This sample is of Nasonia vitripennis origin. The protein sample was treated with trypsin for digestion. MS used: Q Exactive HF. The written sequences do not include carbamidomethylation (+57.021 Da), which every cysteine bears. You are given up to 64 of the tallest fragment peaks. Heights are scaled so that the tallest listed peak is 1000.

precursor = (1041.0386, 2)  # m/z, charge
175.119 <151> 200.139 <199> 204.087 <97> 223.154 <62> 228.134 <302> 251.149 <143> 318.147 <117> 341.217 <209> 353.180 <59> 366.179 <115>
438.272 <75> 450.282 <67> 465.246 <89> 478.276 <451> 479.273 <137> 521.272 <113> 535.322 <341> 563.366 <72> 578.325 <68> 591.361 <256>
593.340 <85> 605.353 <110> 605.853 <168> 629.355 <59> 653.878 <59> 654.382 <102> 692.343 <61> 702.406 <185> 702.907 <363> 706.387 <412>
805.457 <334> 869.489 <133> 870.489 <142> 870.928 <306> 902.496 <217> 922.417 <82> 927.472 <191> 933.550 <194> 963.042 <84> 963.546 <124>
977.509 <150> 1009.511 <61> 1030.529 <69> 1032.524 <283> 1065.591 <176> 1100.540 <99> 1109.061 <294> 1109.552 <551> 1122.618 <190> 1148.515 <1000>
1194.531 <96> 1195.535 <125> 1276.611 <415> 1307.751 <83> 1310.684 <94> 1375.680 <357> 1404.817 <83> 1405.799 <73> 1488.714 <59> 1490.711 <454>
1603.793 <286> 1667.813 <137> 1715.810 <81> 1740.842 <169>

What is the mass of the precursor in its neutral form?
2080.063 Da, calculated as (m/z − 1.00728) × 2.

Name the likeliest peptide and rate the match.
NIIHLDVKPENIMCQTR
Certainty: 0.99

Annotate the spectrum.
y1 175.119, y7 922.417, y9 1148.515, y10 1276.611, y11 1375.680, y12 1490.711, y13 1603.793, y14 1740.842, y14^2+ 870.928, y15^2+ 927.472, b2 228.134, b3 341.217, b4 478.276, b5 591.361, b6 706.387, b7 805.457, b8 933.550, a2 200.139, a4 450.282, a5 563.366, precursor-NH3^2+ 1032.524, internal IH-CO 223.154, internal IH 251.149, internal HLD 366.179, internal HLDV 465.246

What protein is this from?
non-specific serine/threonine protein kinase (A0A7M7T6N7), residues 8572 to 8588 (shared; other genes: 9).